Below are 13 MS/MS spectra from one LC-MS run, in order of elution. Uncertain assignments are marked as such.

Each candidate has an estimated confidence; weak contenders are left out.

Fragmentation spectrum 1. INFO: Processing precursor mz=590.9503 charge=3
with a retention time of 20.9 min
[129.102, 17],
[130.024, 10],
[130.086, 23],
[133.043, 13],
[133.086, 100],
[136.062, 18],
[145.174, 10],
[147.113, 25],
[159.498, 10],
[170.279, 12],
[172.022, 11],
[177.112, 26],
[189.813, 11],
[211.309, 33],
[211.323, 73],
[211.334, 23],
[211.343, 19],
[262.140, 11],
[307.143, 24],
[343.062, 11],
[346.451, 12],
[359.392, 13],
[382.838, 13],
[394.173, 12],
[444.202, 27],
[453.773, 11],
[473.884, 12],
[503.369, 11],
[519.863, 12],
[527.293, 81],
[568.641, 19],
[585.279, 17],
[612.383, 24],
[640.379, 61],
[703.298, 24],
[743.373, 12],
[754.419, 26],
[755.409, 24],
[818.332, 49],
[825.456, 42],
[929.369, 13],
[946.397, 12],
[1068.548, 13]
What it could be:
1) ERLQINAQN[Deamidated]C[Carbamidomethyl]VHC[Carbamidomethyl]K (very high)
Monoisotopic mass: 1769.8301 Da
From protein: Electron transfer flavoprotein-ubiquinone oxidoreductase (fixC, Q0KC07)
Observed mass: 1769.829 Da
Assignments:
527.293	b4
640.379	b5
818.332	y6
825.456	b7
444.202	y3
754.419	b6
147.113	y1
703.298	y5
612.383	a5
307.143	y2
130.086	y1-NH3
585.279	p-NH3+++
129.102	y1-H2O
133.043	imm(C(cam))
929.369	y7-NH3
1068.548	b9
946.397	y7

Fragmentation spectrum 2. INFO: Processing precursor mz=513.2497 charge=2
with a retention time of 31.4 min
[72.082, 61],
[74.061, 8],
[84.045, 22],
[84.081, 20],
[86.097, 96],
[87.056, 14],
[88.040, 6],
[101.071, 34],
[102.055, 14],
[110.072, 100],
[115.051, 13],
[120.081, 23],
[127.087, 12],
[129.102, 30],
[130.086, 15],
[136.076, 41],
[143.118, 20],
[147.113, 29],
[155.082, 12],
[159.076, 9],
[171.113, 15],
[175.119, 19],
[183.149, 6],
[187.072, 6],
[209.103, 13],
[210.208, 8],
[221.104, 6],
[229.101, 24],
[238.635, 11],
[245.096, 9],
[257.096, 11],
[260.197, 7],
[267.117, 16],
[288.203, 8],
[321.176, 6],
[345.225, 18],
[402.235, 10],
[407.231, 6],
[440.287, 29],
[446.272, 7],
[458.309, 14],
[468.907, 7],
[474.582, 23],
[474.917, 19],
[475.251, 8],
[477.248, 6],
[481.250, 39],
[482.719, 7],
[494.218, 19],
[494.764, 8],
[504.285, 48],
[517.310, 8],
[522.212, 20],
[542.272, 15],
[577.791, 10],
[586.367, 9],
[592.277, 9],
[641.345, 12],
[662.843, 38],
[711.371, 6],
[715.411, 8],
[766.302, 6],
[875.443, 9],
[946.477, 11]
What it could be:
1) C[Carbamidomethyl]IQ[Ammonia-loss]HPM[Oxidation]LK (moderate)
Observed mass: 1024.485 Da
Assignments:
110.072	imm(H)
86.097	imm(L/I)
504.285	y4
481.250	p-CH4SO++
129.102	y1-H2O
147.113	y1
440.287	y4-CH4SO
84.081	imm(K-NH3)
522.212	b4
494.218	a4
130.086	y1-NH3
641.345	y5
260.197	y2
766.302	b6
321.176	y5++
407.231	y3

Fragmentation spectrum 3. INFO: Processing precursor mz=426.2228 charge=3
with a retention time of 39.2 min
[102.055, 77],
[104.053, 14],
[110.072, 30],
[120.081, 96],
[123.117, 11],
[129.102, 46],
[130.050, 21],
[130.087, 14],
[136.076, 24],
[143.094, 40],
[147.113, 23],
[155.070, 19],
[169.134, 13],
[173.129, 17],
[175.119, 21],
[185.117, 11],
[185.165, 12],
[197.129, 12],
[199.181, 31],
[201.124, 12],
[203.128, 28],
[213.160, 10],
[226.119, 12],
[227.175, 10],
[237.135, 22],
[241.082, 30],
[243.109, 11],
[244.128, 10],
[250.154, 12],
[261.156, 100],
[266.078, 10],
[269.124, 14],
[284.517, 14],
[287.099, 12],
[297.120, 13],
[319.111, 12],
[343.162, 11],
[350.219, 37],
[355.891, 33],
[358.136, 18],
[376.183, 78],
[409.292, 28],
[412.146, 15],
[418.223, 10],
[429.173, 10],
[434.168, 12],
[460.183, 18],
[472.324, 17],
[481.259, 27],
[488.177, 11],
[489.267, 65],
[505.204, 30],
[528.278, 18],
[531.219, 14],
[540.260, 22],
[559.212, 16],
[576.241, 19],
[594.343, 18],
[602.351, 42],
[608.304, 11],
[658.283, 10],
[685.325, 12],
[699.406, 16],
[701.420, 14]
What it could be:
1) FDGNAAVLLN[Deamidated]NK (very high)
Monoisotopic mass: 1275.6459 Da
From protein: Large ribosomal subunit protein uL14 (rplN, Q0K629)
Observed mass: 1275.647 Da
Assignments:
261.156	y2
120.081	imm(F)
376.183	y3
489.267	y4
129.102	y1-H2O
602.351	y5
505.204	b5
147.113	y1
576.241	b6
358.136	DGNA internal
559.212	b6-NH3
130.087	y1-NH3
701.420	y6
287.099	DGN internal
434.168	b4
343.162	LN[Deamidated]N internal
488.177	b5-NH3
243.109	GNA internal
658.283	b7-NH3
244.128	y2-NH3

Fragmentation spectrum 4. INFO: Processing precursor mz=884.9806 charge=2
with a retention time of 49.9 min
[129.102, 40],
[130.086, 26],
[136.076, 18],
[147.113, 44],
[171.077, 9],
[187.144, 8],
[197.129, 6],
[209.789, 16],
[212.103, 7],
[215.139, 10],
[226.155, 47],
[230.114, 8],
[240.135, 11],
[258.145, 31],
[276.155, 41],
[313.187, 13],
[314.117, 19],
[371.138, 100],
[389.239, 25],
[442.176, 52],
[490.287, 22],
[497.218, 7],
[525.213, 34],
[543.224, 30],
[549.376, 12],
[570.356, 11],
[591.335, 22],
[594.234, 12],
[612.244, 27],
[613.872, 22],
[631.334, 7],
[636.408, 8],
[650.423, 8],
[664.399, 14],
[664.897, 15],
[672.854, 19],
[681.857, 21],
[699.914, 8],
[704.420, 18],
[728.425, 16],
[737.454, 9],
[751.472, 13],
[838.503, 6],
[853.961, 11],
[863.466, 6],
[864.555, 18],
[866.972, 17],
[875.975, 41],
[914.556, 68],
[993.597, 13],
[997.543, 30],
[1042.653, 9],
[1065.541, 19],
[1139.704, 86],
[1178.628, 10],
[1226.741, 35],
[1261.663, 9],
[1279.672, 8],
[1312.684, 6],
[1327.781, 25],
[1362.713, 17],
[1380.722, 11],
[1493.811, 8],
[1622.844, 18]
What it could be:
1) C[Pyro-carbamidomethyl]GLGATSPKPILTTLEK (moderate)
Observed mass: 1767.947 Da
Assignments:
371.138	b4
1139.704	y10
914.556	y8
442.176	b5
226.155	PK internal
147.113	y1
276.155	y2
875.975	p-H2O++
129.102	y1-H2O
1226.741	y11
525.213	b6-H2O
258.145	y2-H2O
543.224	b6
612.244	b7-H2O
130.086	y1-NH3
1327.781	y12
389.239	y3
591.335	y5
613.872	y11++
490.287	y4
681.857	b14-H2O++
314.117	b3
1065.541	b11
704.420	y6
1622.844	b16
1362.713	b14-H2O
728.425	y14++
664.897	y12++ iso1
664.399	y12++
313.187	SPK internal
549.376	PKPIL internal
570.356	y10++
1380.722	b14
215.139	LT internal
1178.628	b12
1042.653	y9
1261.663	b13-H2O
650.423	PKPILT internal
699.914	y13++
1493.811	b15
187.144	LT-CO internal
230.114	GAT internal
1279.672	b13
212.103	GAT-H2O internal
631.334	b13-H2O++
197.129	LT-H2O internal

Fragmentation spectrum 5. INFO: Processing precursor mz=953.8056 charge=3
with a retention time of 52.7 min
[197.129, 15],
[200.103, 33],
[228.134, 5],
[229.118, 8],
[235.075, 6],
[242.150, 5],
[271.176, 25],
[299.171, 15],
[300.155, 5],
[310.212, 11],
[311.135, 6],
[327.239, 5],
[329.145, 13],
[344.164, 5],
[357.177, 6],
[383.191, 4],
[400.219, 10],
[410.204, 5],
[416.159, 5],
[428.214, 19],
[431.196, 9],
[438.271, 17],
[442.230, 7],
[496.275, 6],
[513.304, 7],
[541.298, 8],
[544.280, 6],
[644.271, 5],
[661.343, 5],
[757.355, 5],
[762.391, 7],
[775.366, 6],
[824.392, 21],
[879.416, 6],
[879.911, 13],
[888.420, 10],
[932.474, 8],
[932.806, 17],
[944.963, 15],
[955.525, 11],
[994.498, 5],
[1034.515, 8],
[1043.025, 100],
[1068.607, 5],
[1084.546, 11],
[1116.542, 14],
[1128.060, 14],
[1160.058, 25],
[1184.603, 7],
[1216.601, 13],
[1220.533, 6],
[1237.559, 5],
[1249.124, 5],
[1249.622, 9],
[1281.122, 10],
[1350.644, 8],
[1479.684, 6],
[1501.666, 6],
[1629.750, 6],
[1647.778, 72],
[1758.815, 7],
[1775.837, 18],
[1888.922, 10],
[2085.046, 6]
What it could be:
1) AGAVELSM[Oxidation]PVIQPAELW[Dioxidation]QETGRWDK (high)
Monoisotopic mass: 2858.3909 Da
From protein: Proline--tRNA ligase (proS, Q0K6Q0)
Observed mass: 2858.395 Da
Assignments:
1043.025	y17++
1647.778	y13
200.103	b3
1160.058	y19++
271.176	a4
824.392	y13++
428.214	b5
1775.837	y14
932.806	p-CH4SO+++ iso1
438.271	PVIQ internal
944.963	y15++
197.129	PV internal
299.171	b4
1128.060	y19-CH4SO++
1116.542	y18++
879.911	y14-NH3++
1216.601	y20++
310.212	PVI internal
1084.546	y18-CH4SO++
1281.122	y21++
888.420	y14++
1888.922	y15
400.219	a5
1249.622	y21-CH4SO++ iso1
431.196	y3-NH3
229.118	VE internal
1034.515	y17-NH3++
541.298	b6
1350.644	y10
932.474	p-CH4SO+++
1184.603	y20-CH4SO++
513.304	a6
762.391	y6
1758.815	y14-NH3
879.416	y14-H2O++
775.366	b8
1479.684	y11
1220.533	y9-NH3
235.075	SM[Oxidation] internal
2085.046	y17
357.177	GAVE internal
661.343	y5
300.155	AVE internal
757.355	b8-H2O
1249.124	y21-CH4SO++
1237.559	y9
410.204	b5-H2O
994.498	y16++
242.150	IQ internal
344.164	M[Oxidation]PV internal
228.134	GAV internal

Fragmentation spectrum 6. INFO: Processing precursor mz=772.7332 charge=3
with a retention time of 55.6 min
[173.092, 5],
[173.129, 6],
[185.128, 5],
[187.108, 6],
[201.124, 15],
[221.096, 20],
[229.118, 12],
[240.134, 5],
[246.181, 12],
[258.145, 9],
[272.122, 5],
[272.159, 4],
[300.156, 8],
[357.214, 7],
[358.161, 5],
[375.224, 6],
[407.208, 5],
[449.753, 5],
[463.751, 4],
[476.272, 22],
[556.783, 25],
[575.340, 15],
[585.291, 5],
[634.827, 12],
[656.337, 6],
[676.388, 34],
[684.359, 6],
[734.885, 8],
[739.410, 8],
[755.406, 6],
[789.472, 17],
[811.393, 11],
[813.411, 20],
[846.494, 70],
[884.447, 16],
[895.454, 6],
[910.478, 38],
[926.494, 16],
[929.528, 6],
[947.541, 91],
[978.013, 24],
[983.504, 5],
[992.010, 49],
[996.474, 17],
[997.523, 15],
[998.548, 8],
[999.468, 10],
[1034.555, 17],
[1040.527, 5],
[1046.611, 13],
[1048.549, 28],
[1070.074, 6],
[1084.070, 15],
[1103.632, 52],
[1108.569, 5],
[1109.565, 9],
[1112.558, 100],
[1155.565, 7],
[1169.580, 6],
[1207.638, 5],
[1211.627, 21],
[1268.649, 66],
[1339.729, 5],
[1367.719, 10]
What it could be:
1) DRPVVEDGQIVIRPMNYLAM (high)
Monoisotopic mass: 2315.1766 Da
From protein: Dihydrolipoyllysine-residue succinyltransferase component of 2-oxoglutarate dehydrogenase complex (sucB, P52993)
Observed mass: 2315.178 Da
Assignments:
992.010	b17++
910.478	b16++
1048.549	b18++
221.096	y2
996.474	b9
1084.070	b19++
811.393	b7
1109.565	b10
739.410	b13++
983.504	b17-NH3++
1108.569	y9
1207.638	y10

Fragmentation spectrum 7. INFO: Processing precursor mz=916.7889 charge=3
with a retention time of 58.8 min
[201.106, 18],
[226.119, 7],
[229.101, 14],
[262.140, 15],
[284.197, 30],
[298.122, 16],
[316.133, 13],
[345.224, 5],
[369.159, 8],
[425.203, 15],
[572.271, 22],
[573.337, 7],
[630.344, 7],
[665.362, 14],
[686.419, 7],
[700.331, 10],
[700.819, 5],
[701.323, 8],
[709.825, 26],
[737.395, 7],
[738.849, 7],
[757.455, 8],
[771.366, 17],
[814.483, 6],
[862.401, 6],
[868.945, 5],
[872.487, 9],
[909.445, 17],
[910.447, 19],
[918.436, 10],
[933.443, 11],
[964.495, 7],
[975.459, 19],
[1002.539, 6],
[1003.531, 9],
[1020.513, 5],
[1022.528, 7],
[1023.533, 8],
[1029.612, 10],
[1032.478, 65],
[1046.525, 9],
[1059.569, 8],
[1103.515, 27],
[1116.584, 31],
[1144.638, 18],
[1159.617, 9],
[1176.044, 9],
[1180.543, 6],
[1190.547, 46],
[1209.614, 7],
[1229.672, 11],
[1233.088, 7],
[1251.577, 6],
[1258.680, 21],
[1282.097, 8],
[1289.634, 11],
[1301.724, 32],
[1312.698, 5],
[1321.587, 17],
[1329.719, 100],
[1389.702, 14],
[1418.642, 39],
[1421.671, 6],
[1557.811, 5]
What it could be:
1) AVLLSFRLEDNAPMSAGGFAQFYDK at M+1 (very high)
Monoisotopic mass: 2746.3425 Da
From protein: 2,3,4,5-tetrahydropyridine-2,6-dicarboxylate N-succinyltransferase (dapD, Q0KA05)
Observed mass: 2747.345 Da (M+1 peak)
Assignments:
1329.719	b12
1032.478	y9
1190.547	y11
1418.642	y13
1301.724	a12
284.197	b3
1103.515	y10
709.825	y13++
572.271	y4
1258.680	b11
910.447	p-H2O+++
975.459	y8
1144.638	b10
201.106	PM-CO internal
1321.587	y12
771.366	y6
298.122	PMS-H2O internal
425.203	y3
262.140	y2
229.101	PM internal
665.362	b12++
316.133	PMS internal
700.331	y5
1029.612	b9
918.436	y7
1176.044	y21++
701.323	y13-H2O++ iso1
1557.811	b14
1312.698	b12-NH3
700.819	y13-H2O++

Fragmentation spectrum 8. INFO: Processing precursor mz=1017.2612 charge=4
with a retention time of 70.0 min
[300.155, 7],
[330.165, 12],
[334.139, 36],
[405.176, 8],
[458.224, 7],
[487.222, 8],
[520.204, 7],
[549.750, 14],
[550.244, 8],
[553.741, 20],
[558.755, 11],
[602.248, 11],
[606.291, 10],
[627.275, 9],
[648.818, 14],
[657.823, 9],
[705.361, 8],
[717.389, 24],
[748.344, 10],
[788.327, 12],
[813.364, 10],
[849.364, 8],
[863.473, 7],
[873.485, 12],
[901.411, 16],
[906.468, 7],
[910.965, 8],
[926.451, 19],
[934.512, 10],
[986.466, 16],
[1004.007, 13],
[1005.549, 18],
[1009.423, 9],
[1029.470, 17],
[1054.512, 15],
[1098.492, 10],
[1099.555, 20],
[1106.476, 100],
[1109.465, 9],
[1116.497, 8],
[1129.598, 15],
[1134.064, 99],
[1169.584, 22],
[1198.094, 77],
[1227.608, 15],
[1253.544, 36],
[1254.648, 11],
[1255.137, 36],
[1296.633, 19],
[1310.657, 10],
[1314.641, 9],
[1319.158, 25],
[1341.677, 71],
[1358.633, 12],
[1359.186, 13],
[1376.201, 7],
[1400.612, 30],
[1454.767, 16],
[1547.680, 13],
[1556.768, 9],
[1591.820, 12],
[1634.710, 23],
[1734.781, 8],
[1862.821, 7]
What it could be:
1) VVPLM[Oxidation]EDWLQSLEIGAPYWASAHLPDQGAGVGLTEAAR at M+2 (high)
Monoisotopic mass: 4063.0150 Da
From protein: HupV protein (hoxC, Q79IP6)
Observed mass: 4065.016 Da (M+2 peak)
Assignments:
1134.064	y22++
1198.094	y24++
1341.677	y14
1319.158	y26++
717.389	y7
1169.584	y23++
1099.555	b9
1296.633	b11-H2O
986.466	b8
1454.767	y15
1129.598	y12
1227.608	b10
1004.007	y20++
1591.820	y16
873.485	y9
330.165	SLE internal
788.327	PLM[Oxidation]EDW internal
1254.648	y25++
602.248	PLM[Oxidation]ED internal
1556.768	b13
1314.641	b11
910.965	y19++
487.222	PLM[Oxidation]E internal
458.224	QSLE internal
300.155	EIG internal

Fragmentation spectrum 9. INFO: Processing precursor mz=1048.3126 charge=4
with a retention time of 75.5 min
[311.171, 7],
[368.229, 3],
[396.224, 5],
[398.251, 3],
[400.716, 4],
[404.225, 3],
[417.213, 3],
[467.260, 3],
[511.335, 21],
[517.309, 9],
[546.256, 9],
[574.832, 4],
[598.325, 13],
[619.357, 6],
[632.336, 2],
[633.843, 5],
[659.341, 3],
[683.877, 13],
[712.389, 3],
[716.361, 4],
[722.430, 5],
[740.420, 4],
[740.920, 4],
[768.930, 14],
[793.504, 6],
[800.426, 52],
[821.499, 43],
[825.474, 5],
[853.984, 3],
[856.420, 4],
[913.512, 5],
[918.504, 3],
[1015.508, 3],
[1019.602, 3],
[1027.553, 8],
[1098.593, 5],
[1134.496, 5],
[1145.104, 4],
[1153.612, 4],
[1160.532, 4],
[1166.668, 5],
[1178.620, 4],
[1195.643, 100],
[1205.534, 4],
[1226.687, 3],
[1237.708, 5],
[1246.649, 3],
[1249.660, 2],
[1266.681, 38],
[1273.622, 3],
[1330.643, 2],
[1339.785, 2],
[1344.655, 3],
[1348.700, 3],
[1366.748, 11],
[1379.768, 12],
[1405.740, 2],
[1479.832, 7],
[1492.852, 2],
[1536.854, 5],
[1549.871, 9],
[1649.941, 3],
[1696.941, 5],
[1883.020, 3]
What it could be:
1) RVAALPNVPTFAELGLGEVNDAAWFGLIAPANLPADIQTR at M+2 (very high)
Monoisotopic mass: 4187.2168 Da
From protein: Probable extra-cytoplasmic solute receptor (H16_A1110, Q0KCM0)
Observed mass: 4189.221 Da (M+2 peak)
Assignments:
1195.643	y11
800.426	y7
821.499	b8
1266.681	y12
511.335	b5
768.930	b15++
598.325	y11++
683.877	b13++
1379.768	y13
1366.748	b13
517.309	y4
546.256	PTFAE internal
1549.871	y15
1027.553	y9
311.171	PNV internal
1479.832	b14
619.357	b12++
793.504	a8
1536.854	b15
825.474	b16++
1696.941	y16
913.512	y8
396.224	ALPN internal
633.843	y12++
1237.708	b12
1098.593	y10
1166.668	b11
722.430	b7
574.832	b11-H2O++
740.920	b14++ iso1
740.420	b14++
1178.620	y11-NH3
400.716	y7++
1145.104	b23-NH3++
1153.612	b23++
853.984	b17++
404.225	y3
1019.602	b10
1649.941	b16
659.341	PTFAEL internal
1883.020	y17
417.213	PTFA internal
398.251	b4
1246.649	b24++
918.504	b18++
1348.700	b26++
1249.660	y12-NH3
632.336	y5
1492.852	y14

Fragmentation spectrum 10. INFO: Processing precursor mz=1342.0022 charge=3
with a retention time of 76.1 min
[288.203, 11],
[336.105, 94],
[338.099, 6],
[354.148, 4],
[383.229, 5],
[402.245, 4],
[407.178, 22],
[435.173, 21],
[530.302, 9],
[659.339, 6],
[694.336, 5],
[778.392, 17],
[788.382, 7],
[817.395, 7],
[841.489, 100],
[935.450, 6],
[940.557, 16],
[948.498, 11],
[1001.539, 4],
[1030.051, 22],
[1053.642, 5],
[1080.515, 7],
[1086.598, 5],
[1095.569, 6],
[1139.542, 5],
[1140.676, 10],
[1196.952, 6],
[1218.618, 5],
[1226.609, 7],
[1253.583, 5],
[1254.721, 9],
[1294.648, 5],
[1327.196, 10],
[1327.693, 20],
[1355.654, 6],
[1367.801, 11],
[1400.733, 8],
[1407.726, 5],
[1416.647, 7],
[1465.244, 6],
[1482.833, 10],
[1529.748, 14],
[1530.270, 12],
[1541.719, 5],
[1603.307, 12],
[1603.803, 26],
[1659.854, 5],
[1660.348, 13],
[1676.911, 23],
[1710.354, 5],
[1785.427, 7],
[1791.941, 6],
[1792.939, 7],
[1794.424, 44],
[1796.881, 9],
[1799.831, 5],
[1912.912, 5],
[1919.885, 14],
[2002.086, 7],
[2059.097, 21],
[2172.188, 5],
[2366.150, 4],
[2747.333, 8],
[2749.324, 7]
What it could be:
1) GMM[Oxidation]VPATLFEEFGFNYIGPIDGHDLNSLVPTLQNIR at M+2 (moderate)
2) GM[Oxidation]MVPATLFEEFGFNYIGPIDGHDLNSLVPTLQNIR at M+2 (very low)
The doubt is over which residue is modified.
From protein: 1-deoxy-D-xylulose-5-phosphate synthase (dxs, Q0K860)
Observed mass: 4022.985 Da (M+2 peak)
Assignments (top candidate):
841.489	y7
336.105	b3
1794.424	y32++
1603.803	y28++ iso1
1676.911	y15
407.178	a4
1030.051	y19++
435.173	b4
2059.097	y19
1327.693	y24++ iso1
940.557	y8
1529.748	y27++
1660.348	y29++ iso1
1603.307	y28++
1367.801	y12
288.203	y2
1140.676	y10
1482.833	y13
1327.196	y24++
1254.721	y11
530.302	y4
1400.733	y25++
817.395	b8
1792.939	y16 iso1
1785.427	y32-H2O++
2002.086	y18
659.339	PATLFE internal
1791.941	y16
1465.244	y26++
2172.188	y20
1086.598	y20++
1659.854	y29++
1541.719	b28++
1710.354	y30++
1053.642	y9
383.229	PATL internal
402.245	y3
1001.539	y18++

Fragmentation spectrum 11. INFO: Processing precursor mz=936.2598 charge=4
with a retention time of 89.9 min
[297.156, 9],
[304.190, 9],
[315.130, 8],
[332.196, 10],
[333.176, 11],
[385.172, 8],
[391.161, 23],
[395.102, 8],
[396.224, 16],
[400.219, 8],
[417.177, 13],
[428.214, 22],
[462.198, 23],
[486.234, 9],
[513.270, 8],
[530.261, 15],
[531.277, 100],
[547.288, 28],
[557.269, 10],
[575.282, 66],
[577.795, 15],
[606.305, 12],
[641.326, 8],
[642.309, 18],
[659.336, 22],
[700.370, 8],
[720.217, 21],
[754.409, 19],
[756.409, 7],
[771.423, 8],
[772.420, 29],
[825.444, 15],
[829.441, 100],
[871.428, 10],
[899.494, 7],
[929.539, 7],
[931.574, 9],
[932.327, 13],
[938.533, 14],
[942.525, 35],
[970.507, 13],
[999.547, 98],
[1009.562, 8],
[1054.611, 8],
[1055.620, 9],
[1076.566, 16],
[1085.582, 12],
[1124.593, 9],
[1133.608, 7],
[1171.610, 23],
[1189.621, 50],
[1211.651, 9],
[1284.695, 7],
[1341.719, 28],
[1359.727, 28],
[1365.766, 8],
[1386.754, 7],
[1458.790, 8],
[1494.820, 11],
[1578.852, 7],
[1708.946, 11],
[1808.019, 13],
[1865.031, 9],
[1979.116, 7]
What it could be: no reliable match
Observed mass: 3741.010 Da

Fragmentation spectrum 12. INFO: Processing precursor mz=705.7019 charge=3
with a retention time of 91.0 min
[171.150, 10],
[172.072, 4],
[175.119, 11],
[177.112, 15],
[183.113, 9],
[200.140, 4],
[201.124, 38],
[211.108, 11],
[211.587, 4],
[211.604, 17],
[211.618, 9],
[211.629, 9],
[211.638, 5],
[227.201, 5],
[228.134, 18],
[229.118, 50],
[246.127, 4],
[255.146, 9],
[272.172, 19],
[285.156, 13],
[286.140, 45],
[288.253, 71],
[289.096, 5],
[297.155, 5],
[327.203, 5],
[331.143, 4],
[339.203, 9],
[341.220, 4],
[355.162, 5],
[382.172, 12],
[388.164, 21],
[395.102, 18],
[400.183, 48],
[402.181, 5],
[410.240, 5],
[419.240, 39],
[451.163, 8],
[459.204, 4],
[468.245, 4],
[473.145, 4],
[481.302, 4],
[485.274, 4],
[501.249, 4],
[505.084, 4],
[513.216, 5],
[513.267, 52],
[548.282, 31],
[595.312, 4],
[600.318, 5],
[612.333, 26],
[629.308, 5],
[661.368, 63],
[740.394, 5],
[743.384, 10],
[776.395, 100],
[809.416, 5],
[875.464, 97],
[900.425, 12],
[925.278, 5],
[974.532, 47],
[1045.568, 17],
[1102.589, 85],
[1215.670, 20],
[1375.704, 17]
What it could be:
1) [Formyl]-SIGNIVQC[Carbamidomethyl]IGAVVDIEFPR (high)
Monoisotopic mass: 2114.0830 Da
From protein: ATP synthase subunit beta (atpD, Q0K5M7)
Observed mass: 2114.084 Da
Assignments:
776.395	y6
875.464	y7
1102.589	y10
661.368	y5
513.267	b5
229.118	b2
400.183	b4
974.532	y8
286.140	b3
419.240	y3
201.124	a2
548.282	y4
612.333	b6
388.164	VQC[Carbamidomethyl] internal
1215.670	y11
272.172	y2
228.134	NI internal
1045.568	y9
1375.704	y12
285.156	IGN internal
382.172	b4-H2O
900.425	b8
175.119	y1
211.108	b2-H2O
743.384	y13-H2O++
255.146	y2-NH3
402.181	QC[Carbamidomethyl]I internal
740.394	b7
327.203	NIV internal
289.096	QC[Carbamidomethyl] internal
595.312	b6-NH3
501.249	IVQC[Carbamidomethyl] internal
341.220	IVQ internal
459.204	QC[Carbamidomethyl]IG internal
331.143	C[Carbamidomethyl]IG internal
485.274	a5
200.140	NI-CO internal
172.072	GN internal

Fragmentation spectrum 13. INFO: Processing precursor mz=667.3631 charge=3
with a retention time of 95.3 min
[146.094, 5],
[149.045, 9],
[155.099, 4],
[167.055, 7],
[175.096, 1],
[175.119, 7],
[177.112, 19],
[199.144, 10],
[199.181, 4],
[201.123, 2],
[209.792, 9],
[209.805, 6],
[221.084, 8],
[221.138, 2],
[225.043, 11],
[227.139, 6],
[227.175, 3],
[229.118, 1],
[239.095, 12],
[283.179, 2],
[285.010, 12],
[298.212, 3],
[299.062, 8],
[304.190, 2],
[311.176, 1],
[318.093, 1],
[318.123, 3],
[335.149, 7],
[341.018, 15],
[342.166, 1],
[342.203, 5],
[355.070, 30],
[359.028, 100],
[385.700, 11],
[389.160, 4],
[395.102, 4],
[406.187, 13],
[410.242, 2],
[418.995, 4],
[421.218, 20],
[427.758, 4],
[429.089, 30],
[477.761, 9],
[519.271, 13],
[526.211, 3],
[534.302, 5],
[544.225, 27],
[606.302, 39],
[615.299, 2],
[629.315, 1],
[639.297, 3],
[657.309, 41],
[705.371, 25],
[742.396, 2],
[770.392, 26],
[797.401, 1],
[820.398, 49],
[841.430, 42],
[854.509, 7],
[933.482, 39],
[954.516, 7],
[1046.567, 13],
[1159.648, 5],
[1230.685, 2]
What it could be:
1) [Delta:H(2)C(2)]-TVDSDLIALLLDVSIAC[Carbamidomethyl]R (moderate)
Observed mass: 1999.067 Da
Assignments:
820.398	y7
841.430	b8
657.309	b6
933.482	y8
606.302	y5
544.225	b5
770.392	b7
705.371	y6
1046.567	y9
406.187	y3
519.271	y4
199.144	a2
954.516	b9
175.119	y1
335.149	y2
227.139	b2
342.203	DLI internal
1159.648	y10
199.181	LI-CO internal
389.160	y3-NH3
318.123	y2-NH3
639.297	b6-H2O
227.175	LI internal
526.211	b5-H2O
298.212	LIA internal
742.396	a7
201.123	SI internal
1230.685	y11
318.093	DSD internal
629.315	a6
229.118	DL internal
342.166	b3

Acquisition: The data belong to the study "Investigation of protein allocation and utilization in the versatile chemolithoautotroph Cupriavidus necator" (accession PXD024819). The sample was taken from Cupriavidus necator H16. Bead-beating lysis in urea/TEAB, DTT reduction, chloroacetamide alkylation, Lys-C and trypsin digestion, SPE cleanup; nanoLC C18 (50 cm) 90 min gradient on Q Exactive HF, data-dependent top-8 acquisition, label-free. Sample conditions: strain: H16 (DSM 428); genome: GCA_000009285.2; material: whole cells; setting: chemostat steady state; medium: minimal medium, ammonium limitation (fructose carbon source); dilution rate: 0.25 per hour. Enzyme used for proteolysis: trypsin. These are HCD spectra acquired on Q Exactive HF.